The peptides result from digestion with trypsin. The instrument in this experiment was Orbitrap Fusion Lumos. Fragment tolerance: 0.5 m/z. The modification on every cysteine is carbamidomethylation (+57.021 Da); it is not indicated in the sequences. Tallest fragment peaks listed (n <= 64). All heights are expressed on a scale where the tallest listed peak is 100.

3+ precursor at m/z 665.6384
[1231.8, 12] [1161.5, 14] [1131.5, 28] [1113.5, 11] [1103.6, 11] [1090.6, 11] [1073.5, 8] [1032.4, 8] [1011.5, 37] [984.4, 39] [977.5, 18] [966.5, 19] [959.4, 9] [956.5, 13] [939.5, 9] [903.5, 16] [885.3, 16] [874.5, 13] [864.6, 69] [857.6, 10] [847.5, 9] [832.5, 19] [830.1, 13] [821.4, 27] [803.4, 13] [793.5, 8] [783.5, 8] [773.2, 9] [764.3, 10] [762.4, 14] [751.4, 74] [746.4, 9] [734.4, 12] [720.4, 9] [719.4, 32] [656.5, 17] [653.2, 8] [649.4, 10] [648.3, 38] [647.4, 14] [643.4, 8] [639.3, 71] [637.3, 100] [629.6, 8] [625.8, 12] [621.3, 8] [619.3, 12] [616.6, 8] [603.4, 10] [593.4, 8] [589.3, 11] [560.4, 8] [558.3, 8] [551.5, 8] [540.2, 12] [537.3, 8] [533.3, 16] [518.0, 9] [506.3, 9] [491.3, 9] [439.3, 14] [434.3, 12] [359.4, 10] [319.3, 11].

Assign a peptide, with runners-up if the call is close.
VGFSDEEGYFLNPTYEK
P(correct): 0.99

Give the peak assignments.
ion	m/z
y3 +YEK	439.3
y4 +T	540.2
y5 +P	637.3
y5^2	319.3
y6 +N	751.4
y7 +L	864.6
y8 +F	1011.5
y10 +GY	1231.8
y10^2	616.6
b7	764.3
b8 +G	821.4
b9 +Y	984.4
b10 +F	1131.5
y5-H2O	619.3
y6-NH3	734.4
b7-H2O	746.4
b10-H2O	1113.5
b13-H2O^2	719.4
b5 or y8^2	506.3

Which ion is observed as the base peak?
m/z 637.3 is labelled y5, which refers to the last 5 residues (PTYEK), charge 1+.

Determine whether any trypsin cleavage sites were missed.
No missed sites.

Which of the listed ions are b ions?
b7, b8, b9 and b10.